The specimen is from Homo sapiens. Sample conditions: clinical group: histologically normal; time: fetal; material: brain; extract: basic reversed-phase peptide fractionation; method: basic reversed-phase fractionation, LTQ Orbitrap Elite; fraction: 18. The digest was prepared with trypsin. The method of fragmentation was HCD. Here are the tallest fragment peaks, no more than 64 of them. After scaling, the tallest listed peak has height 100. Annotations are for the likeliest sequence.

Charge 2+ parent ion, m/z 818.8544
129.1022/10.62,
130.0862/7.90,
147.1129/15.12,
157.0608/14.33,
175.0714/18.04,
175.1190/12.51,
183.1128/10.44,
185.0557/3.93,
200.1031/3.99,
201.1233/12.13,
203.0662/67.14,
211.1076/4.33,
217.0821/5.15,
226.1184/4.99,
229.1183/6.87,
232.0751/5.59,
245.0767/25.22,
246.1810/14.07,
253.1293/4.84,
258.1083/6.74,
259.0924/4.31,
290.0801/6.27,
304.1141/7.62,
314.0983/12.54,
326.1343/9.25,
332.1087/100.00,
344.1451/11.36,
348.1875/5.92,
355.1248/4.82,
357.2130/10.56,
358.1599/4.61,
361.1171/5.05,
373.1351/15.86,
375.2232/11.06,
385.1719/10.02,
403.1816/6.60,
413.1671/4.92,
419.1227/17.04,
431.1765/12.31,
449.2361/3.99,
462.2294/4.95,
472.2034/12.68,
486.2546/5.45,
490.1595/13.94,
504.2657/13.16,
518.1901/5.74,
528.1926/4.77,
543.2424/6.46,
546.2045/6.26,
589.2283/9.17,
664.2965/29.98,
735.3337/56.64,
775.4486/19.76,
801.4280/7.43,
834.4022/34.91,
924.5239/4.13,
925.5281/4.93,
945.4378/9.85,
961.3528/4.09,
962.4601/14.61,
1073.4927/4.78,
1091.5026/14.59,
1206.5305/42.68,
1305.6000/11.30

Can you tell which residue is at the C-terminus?
That is lysine (K).

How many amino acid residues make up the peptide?
Residue count: 14.

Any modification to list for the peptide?
Yes, the peptide has carbamidomethylation on C10 and deamidation on Q11.

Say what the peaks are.
y1 147.1129, y2 246.1810, y3 375.2232, y4 504.2657, y5 664.2965, y6 735.3337, y7 834.4022, y8 962.4601, y9 1091.5026, y10 1206.5305, y11 1305.6000, b2 203.0662, b3 332.1087, b4 431.1765, b5 546.2045, y1-H2O 129.1022, y1-NH3 130.0862, y3-H2O 357.2130, y4-H2O 486.2546, y8-NH3 945.4378, y9-H2O 1073.4927, b2-H2O 185.0557, b3-H2O 314.0983, b4-H2O 413.1671, b5-H2O 528.1926, a2 175.0714, a3 304.1141, a4 403.1816, internal-EV-CO 201.1233, internal-EV-H2O 211.1076, internal-DE-CO 217.0821, internal-EV 229.1183, internal-AC(+57.02) 232.0751, internal-DE 245.0767, internal-EQ 258.1083, internal-Q(+0.98)E 259.0924, internal-C(+57.02)Q(+0.98) 290.0801, internal-DEV-H2O 326.1343, internal-DEV 344.1451, internal-DEQ-H2O 355.1248, internal-Q(+0.98)EV 358.1599, internal-AC(+57.02)Q(+0.98) 361.1171, internal-DEQ 373.1351, internal-C(+57.02)Q(+0.98)E 419.1227, internal-VDEQ 472.2034, internal-AC(+57.02)Q(+0.98)E 490.1595, internal-C(+57.02)Q(+0.98)EV 518.1901

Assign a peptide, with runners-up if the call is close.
{"SDEVDEQVAC(+57.02)Q(+0.98)EVK": "99%"}

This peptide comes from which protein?
A-kinase anchor protein 12 (AKAP12, Q02952), residues 1512 to 1525.

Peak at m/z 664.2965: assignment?
The ion y5 accounts for m/z 664.2965: the last 5 residues (CQEVK), charge 1+.

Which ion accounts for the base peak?
Peak m/z 332.1087 -> b3: the first 3 residues (SDE), charge 1+.

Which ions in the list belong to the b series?
b2, b3, b4 and b5.